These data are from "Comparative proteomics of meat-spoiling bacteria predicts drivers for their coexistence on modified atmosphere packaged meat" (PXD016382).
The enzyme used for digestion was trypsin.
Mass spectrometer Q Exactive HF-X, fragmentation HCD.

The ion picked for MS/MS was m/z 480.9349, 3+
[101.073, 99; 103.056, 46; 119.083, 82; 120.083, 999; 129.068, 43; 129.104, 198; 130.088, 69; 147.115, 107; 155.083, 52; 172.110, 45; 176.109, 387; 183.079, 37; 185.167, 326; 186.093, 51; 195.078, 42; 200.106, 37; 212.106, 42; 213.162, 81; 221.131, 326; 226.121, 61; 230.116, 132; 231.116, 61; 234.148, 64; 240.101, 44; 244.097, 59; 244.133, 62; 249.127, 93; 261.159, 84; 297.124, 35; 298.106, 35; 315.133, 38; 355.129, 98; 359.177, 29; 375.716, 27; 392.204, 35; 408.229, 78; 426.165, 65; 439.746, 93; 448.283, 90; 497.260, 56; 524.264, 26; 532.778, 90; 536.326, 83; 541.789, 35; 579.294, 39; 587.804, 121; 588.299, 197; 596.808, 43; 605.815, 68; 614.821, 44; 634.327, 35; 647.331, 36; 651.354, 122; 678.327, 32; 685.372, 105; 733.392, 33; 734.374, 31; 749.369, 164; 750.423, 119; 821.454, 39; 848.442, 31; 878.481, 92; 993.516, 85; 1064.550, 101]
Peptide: VIEQGSHETLLSK (prob. 90%)
Molecular formula: C62H105N17O22; Explained intensity: 12%; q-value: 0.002; Species: Leuconostoc gelidum; Measured neutral mass: 1439.783 Da; Order not fixed by the main ion series: V1-I2, E3-L11
Fragment matches: 185.167 -> a2 | 147.115 -> y1 | 213.162 -> b2 | 130.088 -> y1-17 | 605.815 -> y11-18^2 | 234.148 -> y2 | 614.821 -> y11^2